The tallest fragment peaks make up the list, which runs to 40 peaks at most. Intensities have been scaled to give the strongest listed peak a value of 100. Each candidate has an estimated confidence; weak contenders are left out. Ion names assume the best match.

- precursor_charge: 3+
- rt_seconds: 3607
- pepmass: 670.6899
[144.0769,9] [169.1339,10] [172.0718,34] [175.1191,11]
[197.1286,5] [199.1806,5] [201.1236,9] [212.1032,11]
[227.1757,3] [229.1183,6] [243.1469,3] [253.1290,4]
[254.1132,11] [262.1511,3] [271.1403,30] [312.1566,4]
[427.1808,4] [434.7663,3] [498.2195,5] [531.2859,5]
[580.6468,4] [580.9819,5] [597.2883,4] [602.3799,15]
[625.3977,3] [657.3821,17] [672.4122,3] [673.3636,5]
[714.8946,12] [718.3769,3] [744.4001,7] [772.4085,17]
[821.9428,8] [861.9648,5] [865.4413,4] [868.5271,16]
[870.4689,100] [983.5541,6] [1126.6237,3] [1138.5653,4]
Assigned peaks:
175.12,y1 +R
602.38,y5
657.38,y12++
714.89,y13++ +D
772.41,y14++ +D
821.94,y15++ +V
870.47,y16++ +P
580.65,y16+++
172.07,b2 +NG
271.14,b3 +V
1126.62,y10-NH3
253.13,b3-H2O
254.11,b3-NH3
144.08,a2
243.15,a3
169.13,int. VP-CO
197.13,int. VP
199.18,int. IL-CO
201.12,int. VT
227.18,int. IL
229.12,int. LD
312.16,int. PVD
427.18,int. PVDD
498.22,int. PVDDA
597.29,int. PVDDAV
580.98,y16+++ isotope
ID: NGVPVDDAVAEILDAVTRR - highly likely, 90%
Calculated monoisotopic mass: 2009.0542 Da
Cleavages seen: 8 of 18
Protein: Threonine--tRNA ligase (thrS, Q0RFD7)
Order not shown by the fragments: N1-G2, A8-D14, A15-R18

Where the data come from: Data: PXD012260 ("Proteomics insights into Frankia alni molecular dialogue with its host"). Species of origin: Frankia alni ACN14a. Experimental condition: strain: ACN14a. For digestion, trypsin was used. The measurements were made on Q Exactive.